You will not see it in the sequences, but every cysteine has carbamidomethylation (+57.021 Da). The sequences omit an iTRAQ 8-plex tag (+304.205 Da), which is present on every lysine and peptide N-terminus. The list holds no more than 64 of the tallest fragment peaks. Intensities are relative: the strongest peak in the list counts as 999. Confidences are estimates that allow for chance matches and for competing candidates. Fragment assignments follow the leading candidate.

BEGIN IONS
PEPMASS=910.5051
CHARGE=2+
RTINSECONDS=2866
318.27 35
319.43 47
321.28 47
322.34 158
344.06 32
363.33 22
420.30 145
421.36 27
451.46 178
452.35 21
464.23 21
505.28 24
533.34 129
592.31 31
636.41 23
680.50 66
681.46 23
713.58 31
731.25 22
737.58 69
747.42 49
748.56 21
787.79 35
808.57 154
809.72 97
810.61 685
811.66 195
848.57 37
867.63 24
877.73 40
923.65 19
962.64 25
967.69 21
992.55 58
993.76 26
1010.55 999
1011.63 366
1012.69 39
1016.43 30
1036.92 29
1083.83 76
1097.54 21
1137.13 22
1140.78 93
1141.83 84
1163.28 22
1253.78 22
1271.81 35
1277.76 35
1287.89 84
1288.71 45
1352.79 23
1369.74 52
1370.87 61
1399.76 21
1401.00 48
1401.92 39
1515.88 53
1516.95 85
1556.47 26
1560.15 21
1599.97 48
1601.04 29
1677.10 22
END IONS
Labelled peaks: y1 451.46; y3 713.58; y4 810.61; y7 1083.83; y8 1140.78; y9 1287.89; y10 1401.00; b1 420.30; b2 533.34; b3 680.50; b4 737.58; b5 808.57; b7 1010.55; b10 1369.74; b6-H2O 877.73; b7-H2O 992.55; a6 867.63; b1+i 421.36; y1+i 452.35; b3+i 681.46; b5+i 809.72; y4+i 811.66; b7+i 1011.63; y8+i 1141.83; y9+i 1288.71; y10+i 1401.92
Matches:
  DIFGASDPYVK, 0.99
Modifications: only the fixed ones
Molecular formula: C70[13C]14H130N18[15N]2O24
Bonds covered: 8 of 10
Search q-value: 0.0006
Protein: HECT-type E3 ubiquitin transferase (Nedd4l, F1LRN8)
Position in protein: 36-46
Neutral mass: 1818.996 Da

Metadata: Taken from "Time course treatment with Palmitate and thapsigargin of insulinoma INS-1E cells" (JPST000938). Organism of origin: Rattus rattus. The sample: material: INS-1E insulinoma cells; strain: INS-1E. Cleavage enzyme: trypsin. Note that the data were acquired on LTQ Orbitrap Velos with CID fragmentation. Fragment masses are of low resolution, good to about 0.5 m/z.